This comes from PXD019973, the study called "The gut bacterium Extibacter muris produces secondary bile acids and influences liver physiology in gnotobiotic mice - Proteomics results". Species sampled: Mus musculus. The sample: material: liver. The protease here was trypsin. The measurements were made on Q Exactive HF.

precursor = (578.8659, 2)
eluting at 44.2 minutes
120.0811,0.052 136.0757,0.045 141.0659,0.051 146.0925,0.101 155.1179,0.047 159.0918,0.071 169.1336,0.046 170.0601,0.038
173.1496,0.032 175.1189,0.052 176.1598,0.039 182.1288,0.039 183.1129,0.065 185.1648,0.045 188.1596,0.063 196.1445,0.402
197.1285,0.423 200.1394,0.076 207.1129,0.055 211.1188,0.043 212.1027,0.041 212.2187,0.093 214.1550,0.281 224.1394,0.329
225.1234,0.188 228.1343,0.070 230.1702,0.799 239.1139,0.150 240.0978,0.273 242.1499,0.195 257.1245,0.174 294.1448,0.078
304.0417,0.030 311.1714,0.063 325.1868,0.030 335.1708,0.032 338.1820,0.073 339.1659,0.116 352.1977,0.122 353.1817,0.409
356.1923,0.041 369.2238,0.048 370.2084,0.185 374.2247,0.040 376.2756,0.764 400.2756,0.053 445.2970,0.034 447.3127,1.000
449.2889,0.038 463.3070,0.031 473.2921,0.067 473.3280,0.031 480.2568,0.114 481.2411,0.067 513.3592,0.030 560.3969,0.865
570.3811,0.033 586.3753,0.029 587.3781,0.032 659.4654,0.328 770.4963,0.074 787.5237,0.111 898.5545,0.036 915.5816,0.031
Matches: {"QLQQVIAK[TMT6plex]": "confident, 99%"}
Mods: a TMT 6/10/11-plex tag on K8
Molecular formula: C49[13C]4H94N13[15N]O14
Calculated mass: 1155.7178 Da
Bond coverage: 6 of 7
Precursor neutral mass: 1155.717 Da
Order not fixed by the main ion series: Q1-L2
What each peak is: 376.28 (y1), 447.31 (y2), 560.40 (y3), 659.47 (y4), 787.52 (y5), 915.58 (y6), 242.15 (b2), 370.21 (b3), 770.50 (y5-17), 898.55 (y6-17), 224.14 (b2-18), 225.12 (b2-17), 352.20 (b3-18), 353.18 (b3-17), 480.26 (b4-18), 481.24 (b4-17), 214.16 (a2), 200.14 (internal-QV-28), 228.13 (internal-QV), 257.12 (internal-QQ), 356.19 (internal-QQV), 230.17 (tag ion)